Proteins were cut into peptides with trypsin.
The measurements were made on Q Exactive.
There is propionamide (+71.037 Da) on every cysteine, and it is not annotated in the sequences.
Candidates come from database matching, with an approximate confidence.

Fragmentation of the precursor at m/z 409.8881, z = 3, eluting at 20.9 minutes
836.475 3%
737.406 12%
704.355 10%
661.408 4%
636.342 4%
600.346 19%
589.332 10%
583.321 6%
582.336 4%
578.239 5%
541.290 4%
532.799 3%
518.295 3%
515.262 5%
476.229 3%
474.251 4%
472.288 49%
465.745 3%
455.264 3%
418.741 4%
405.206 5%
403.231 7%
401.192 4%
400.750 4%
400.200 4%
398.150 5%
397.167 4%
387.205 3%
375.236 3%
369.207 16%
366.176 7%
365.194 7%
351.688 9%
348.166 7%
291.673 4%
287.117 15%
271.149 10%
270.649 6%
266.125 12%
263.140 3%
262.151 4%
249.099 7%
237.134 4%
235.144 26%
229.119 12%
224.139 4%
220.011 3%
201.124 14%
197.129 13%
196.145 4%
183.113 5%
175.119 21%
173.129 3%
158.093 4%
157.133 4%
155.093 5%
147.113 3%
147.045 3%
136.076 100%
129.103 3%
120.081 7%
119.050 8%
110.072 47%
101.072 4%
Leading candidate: YVEVHQPLSR
Assignment confidence: 99%
Calculated mass: 1226.6408 Da; Error: +1.4 ppm; Cleavages seen: 9 of 9; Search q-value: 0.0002; Order not fixed by the main ion series: none
What each peak is: y1 (175.12), y2 (262.15), y3 (375.24), y4 (472.29), y5 (600.35), y6 (737.41), y6^2 (369.21), y7 (836.48), y7^2 (418.74), y9^2 (532.80), b2 (263.14), y1-NH3 (158.09), y4-NH3 (455.26), y5-H2O (582.34), y5-NH3 (583.32), y5-H2O^2 (291.67), a2 (235.14), int(LS-CO) (173.13), int(LS-H2O) (183.11), int(LS) (201.12), int(VE) (229.12), int(VH) (237.13), int(HQ) (266.13), int(EVH-H2O) (348.17), int(VHQ) (365.19), int(EVH) (366.18), Q immonium (101.07), H immonium (110.07), Y immonium (136.08)